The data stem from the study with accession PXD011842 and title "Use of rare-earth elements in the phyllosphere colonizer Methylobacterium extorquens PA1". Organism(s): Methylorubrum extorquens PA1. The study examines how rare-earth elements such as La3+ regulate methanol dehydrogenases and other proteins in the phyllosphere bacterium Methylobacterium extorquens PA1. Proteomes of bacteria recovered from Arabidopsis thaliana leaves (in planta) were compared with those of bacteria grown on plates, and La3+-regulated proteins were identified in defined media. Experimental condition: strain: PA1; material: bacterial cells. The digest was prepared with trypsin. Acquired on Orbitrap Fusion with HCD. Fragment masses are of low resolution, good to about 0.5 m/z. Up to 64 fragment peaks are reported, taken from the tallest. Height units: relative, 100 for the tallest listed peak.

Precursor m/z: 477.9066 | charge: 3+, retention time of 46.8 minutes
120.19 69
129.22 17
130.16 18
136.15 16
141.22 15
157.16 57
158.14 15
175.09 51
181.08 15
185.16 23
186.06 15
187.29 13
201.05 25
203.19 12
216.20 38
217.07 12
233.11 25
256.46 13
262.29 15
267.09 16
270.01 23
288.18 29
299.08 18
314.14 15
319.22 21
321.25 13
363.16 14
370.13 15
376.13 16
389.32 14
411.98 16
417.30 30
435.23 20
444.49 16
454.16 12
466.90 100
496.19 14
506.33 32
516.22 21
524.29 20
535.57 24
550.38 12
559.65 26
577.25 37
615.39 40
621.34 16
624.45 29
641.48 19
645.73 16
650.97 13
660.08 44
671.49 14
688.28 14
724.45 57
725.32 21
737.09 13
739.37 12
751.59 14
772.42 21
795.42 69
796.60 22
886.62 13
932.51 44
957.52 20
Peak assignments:
| m/z | ion |
|---|---|
| 175.09 | y1+ |
| 577.25 | y5+ |
| 724.45 | y6+ |
| 363.16 | y6++ |
| 795.42 | y7+ |
| 932.51 | y8+ |
| 466.90 | y8++ |
| 516.22 | y9++ |
| 624.45 | y11++ |
| 660.08 | y12++ |
| 185.16 | b2+ |
| 314.14 | b3+ |
| 319.22 | b6++ |
| 506.33 | b10++ |
| 157.16 | a2+ or y1-H2O+ |
| 120.19 | imm. F |
| 725.32 | y6+ M+1 |
| 796.60 | y7+ M+1 |
Potential peptides: {"LAESVHAFVGMDR": 0.99}
Mods: none | Molecular formula: C62H98N18O19S | Precursor mass error: +0.2 ppm | Explained intensity: 47% | Backbone bonds with an ion: 10 of 12 | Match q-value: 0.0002 | Observed mass: 1430.698 Da